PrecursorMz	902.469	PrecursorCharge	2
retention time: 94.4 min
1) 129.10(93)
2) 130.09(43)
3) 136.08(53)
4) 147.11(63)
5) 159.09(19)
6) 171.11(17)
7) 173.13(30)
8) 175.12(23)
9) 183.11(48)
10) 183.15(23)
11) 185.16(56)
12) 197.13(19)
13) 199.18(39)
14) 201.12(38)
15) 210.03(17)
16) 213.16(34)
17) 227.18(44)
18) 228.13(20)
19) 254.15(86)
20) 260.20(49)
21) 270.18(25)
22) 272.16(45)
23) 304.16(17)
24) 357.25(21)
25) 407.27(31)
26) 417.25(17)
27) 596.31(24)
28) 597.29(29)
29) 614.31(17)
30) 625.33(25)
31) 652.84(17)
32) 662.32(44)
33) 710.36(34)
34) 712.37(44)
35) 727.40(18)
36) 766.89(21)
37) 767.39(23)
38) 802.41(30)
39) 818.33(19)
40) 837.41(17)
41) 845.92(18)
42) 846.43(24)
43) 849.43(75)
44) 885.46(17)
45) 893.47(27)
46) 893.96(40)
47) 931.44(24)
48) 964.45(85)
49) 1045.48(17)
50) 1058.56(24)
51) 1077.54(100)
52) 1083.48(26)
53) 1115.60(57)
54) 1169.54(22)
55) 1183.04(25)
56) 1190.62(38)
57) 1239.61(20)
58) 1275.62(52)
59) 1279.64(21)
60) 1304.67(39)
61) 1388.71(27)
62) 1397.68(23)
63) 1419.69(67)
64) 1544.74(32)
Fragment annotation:
y1	147.11
y2	260.20
y3	407.27
y5	625.33
y6	712.37
y7	849.43
y8	964.45
y9	1077.54
y10	1190.62
y11	1304.67
y11++	652.84
y12	1419.69
y13++	766.89
y14++	802.41
b2	201.12
b3	272.16
b6	614.31
b7	727.40
b13	1397.68
b14	1544.74
y1-H2O	129.10
y1-NH3	130.09
y15-NH3++	837.41
b2-H2O	183.11
b3-H2O	254.15
b6-H2O	596.31
b6-NH3	597.29
a2	173.13
precursor-H2O++	893.47
precursor-NH3++	893.96
internal LL-CO	199.18
internal LL	227.18
internal NL	228.13
y13++ 13C	767.39
ID: LSALDNLLN(+0.98)HSSMFLK
ID confidence: 0.99
Lower-ranked matches: none close
Mods: deamidation on N9
Formula: C80H130N20O25S
Monoisotopic mass: 1802.9237 Da
Explained intensity: 64%
From protein: Hypoxia up-regulated protein 1 (HYOU1, Q9Y4L1)
Residues: 822-837
Precursor neutral mass: 1802.923 Da
Residues whose order the peaks leave open: L1-S2, S12-M13

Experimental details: Source species: Homo sapiens. Conditions of this sample: material: lung tissue; clinical group: adjacent non-malignant lung tissue; method: nanoLC-MS/MS, Q Exactive Plus, data-dependent, label-free. The digest was prepared with trypsin. MS/MS fragmentation: HCD.